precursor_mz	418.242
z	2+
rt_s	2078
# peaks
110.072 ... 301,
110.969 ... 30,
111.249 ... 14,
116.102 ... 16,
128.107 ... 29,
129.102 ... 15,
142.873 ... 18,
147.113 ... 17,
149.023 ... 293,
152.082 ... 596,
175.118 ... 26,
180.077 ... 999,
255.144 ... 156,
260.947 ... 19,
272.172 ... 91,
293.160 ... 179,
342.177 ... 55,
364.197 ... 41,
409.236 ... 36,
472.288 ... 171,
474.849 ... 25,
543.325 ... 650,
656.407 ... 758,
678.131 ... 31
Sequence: [Acetyl]-HIALSPR
Posterior probability: 0.65
Other candidates: [Acetyl]-HLALSPR (0.30)
Peak identities for the leading candidate:
m/z 110.072: H immonium
m/z 152.082: a1
m/z 175.118: y1
m/z 180.077: b1
m/z 255.144: y2-NH3
m/z 272.172: y2
m/z 293.160: b2
m/z 342.177: y3-NH3
m/z 364.197: b3
m/z 409.236: prec-H2O++
m/z 472.288: y4
m/z 543.325: y5
m/z 656.407: y6

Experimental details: The sample was obtained from Homo sapiens. The digest was prepared with trypsin. The method of fragmentation was HCD.